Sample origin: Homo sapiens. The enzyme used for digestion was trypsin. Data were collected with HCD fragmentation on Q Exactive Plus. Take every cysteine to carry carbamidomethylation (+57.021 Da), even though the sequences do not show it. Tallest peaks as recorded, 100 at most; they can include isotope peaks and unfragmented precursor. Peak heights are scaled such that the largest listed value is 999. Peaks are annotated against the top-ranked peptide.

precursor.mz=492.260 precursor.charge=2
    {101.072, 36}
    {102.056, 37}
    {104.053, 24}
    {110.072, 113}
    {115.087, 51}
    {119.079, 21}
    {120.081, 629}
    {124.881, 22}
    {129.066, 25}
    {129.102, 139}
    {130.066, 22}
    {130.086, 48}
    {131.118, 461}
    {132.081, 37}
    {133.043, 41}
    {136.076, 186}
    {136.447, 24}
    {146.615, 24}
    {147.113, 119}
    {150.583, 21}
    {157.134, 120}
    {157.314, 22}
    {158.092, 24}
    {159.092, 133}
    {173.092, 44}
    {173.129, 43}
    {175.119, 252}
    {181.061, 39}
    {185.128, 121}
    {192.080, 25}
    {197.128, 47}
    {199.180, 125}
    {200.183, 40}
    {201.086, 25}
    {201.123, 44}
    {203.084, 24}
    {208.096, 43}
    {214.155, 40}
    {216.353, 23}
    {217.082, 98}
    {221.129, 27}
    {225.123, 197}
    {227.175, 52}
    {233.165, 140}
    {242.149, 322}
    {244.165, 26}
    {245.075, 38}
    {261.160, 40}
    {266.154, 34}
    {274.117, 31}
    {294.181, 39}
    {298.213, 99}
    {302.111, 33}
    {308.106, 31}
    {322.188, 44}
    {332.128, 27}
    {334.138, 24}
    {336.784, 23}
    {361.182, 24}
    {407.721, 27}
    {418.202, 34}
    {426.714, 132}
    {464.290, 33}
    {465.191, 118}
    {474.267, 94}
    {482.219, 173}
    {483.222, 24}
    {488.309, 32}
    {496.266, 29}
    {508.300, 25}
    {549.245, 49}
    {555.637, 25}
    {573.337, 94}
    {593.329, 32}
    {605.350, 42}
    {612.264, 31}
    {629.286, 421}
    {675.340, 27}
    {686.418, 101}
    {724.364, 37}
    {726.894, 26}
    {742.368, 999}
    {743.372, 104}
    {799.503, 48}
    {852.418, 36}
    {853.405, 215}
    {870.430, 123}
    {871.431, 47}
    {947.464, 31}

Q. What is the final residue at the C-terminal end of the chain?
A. Arginine, R.

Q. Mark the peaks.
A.
| m/z | ion |
|---|---|
| 175.12 | y1 +R |
| 322.19 | y2 +F |
| 482.22 | y3 +C |
| 629.29 | y4 +F |
| 742.37 | y5 +L |
| 870.43 | y6 +Q |
| 242.15 | b2 +LQ |
| 158.09 | y1-NH3 |
| 465.19 | y3-NH3 |
| 612.26 | y4-NH3 |
| 853.41 | y6-NH3 |
| 225.12 | b2-NH3 |
| 214.16 | a2 |
| 233.17 | internal LF-CO |
| 261.16 | internal LF |
| 308.11 | internal FC |
| 549.25 | internal QLFC |
| 101.07 | Imm-Q |
| 120.08 | Imm-F |
| 133.04 | Imm-C(cam) |
| 483.22 | y3 isotope |
| 743.37 | y5 isotope |
| 871.43 | y6 isotope |

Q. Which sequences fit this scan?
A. LQLFCFR, near certain

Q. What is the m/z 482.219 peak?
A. m/z 482.219 corresponds to y3, i.e. the last 3 residues (CFR), charge 1+.

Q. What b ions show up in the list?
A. b2.